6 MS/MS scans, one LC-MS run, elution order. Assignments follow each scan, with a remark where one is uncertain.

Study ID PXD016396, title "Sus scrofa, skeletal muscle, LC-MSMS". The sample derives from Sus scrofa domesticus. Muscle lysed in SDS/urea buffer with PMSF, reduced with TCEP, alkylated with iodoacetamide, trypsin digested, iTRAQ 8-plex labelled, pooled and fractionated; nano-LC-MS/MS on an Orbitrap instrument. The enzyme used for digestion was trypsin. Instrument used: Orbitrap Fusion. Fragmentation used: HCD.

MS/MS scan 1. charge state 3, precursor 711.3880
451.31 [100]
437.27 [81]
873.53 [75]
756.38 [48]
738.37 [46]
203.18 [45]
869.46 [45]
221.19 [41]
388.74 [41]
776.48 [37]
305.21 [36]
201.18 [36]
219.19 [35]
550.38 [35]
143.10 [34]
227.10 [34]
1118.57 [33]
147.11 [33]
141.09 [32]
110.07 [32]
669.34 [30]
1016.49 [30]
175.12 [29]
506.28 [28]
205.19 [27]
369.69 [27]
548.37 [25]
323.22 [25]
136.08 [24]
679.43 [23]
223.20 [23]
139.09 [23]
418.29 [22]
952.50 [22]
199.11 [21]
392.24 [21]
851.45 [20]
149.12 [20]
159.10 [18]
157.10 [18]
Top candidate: (itraq8)-SNYSIM(ox)LEPPEVK(itraq8) via the M+1 peak
Match confidence: 99%
Fragment assignments: 451.31 y1, 437.27 y5^2, 873.53 y5, 756.38 b4, 738.37 b4-H2O, 869.46 b5, 388.74 y4^2, 776.48 y4, 550.38 y2, 227.10 internal EP, 669.34 b3, 1016.49 b6, 506.28 b2, 136.08 immonium Y, 679.43 y3, 952.50 b6-CH4SO, 199.11 internal EP-CO, 392.24 b1, 851.45 b5-H2O

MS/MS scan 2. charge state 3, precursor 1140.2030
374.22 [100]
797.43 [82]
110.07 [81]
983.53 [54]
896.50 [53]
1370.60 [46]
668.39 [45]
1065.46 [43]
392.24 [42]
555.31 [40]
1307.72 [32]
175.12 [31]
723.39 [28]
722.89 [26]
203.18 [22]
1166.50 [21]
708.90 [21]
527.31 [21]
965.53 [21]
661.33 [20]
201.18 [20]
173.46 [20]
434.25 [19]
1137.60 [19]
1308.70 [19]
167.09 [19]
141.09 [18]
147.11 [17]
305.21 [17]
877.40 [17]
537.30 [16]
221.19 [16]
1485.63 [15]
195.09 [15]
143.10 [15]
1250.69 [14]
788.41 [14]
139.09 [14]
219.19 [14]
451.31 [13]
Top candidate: (itraq8)-SYIEVSPGLGHMTQQN(deam)GFTGMSETADAQR via the M+1 peak
Match confidence: 90%
Fragment assignments: 374.22 y3, 797.43 b4, 110.07 immonium H, 983.53 b6, 896.50 b5, 1370.60 y13, 668.39 b3, 1065.46 y10, 392.24 b1, 555.31 b2, 1307.72 b10, 175.12 y1, 723.39 b11^2+i, 722.89 b11^2, 1166.50 y11, 527.31 a2, 965.53 b6-H2O, 661.33 y6, 1137.60 b8, 167.09 internal GH-CO, 877.40 y8, 537.30 b2-H2O, 1485.63 y14, 195.09 internal GH, 1250.69 b9, 788.41 b12^2

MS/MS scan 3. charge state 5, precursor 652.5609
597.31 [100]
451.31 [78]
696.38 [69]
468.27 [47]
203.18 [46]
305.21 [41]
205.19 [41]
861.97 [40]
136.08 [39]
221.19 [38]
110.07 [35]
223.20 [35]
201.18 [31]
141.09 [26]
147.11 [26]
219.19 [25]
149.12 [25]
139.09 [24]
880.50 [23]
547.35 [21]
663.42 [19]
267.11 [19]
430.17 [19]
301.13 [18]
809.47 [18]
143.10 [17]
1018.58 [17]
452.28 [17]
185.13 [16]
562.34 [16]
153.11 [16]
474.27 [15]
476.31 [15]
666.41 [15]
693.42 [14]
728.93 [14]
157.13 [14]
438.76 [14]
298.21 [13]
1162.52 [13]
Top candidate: (itraq8)-YEVLALLYHEPPEDDK(itraq8)ASQK(itraq8) via the M+1 peak
Match confidence: 90%
Fragment assignments: 597.31 b2, 451.31 y1, 696.38 b3, 468.27 b1, 861.97 y10^2, 136.08 immonium Y, 110.07 immonium H, 880.50 b5, 267.11 internal HE, 301.13 internal YH, 809.47 b4, 185.13 internal LA, 562.34 y2-NH3, 666.41 y3, 157.13 internal LA-CO, 298.21 internal LAL

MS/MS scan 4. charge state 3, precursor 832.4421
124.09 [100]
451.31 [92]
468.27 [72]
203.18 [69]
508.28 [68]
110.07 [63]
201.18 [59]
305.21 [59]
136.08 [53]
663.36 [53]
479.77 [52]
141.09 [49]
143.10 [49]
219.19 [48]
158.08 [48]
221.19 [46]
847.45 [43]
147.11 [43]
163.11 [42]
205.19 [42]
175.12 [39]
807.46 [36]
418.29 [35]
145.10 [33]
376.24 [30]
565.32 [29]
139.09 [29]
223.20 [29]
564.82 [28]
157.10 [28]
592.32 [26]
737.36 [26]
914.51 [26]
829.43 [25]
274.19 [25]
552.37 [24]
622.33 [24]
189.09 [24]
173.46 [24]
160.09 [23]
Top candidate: (itraq8)-ASEAPSPPDSLN(deam)IMDITK(itraq8)
Match confidence: 50%
Other contenders: (itraq8)-ASEAPSPPDSLNIMDITK(itraq8) via the M+1 peak, 40%
Deamidation and a 13C precursor both add about 1 Da.
Fragment assignments (top candidate): 451.31 y1, 663.36 b4, 847.45 b6, 592.32 b3, 829.43 b6-H2O, 552.37 y2

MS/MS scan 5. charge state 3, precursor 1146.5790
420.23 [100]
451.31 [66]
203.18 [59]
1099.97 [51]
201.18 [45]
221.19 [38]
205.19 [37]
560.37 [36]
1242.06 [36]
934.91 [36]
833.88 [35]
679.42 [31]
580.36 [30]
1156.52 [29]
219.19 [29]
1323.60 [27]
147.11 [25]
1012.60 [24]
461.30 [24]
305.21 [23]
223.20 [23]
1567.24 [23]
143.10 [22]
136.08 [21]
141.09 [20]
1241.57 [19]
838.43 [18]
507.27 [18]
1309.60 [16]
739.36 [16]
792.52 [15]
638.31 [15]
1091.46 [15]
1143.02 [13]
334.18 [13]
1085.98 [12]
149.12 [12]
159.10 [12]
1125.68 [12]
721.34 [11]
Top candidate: (itraq8)-DSMTVC(cam)WNRPDSDGGSEIIGYIVEK(itraq8) via the M+1 peak
Match confidence: 90%
Fragment assignments: 420.23 b1, 451.31 y1, 1099.97 b17^2, 1242.06 b20^2+i, 934.91 b13^2, 833.88 b11^2, 679.42 y3, 580.36 y2, 1156.52 b18^2, 1012.60 y6, 136.08 immonium Y, 1241.57 b20^2, 838.43 b5, 507.27 b2, 739.36 b4, 792.52 y4, 638.31 b3, 1091.46 b17-NH3^2, 334.18 internal IGY, 1125.68 y7, 721.34 b4-H2O

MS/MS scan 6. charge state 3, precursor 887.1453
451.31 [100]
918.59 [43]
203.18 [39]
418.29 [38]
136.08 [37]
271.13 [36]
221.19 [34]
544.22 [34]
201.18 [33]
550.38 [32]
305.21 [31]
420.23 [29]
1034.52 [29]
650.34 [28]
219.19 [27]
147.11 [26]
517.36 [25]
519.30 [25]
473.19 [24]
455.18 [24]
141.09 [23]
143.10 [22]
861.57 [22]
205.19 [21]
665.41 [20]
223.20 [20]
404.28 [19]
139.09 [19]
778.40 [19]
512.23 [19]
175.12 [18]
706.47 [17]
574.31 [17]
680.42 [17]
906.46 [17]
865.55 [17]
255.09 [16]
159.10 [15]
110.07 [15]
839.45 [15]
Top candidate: (itraq8)-DVMQQQLAEYQELLDVK(itraq8) via the M+1 peak
Match confidence: 98%
Fragment assignments: 451.31 y1, 136.08 immonium Y, 550.38 y2, 420.23 b1, 1034.52 b6, 650.34 b3, 519.30 b2, 665.41 y3, 778.40 b4, 906.46 b5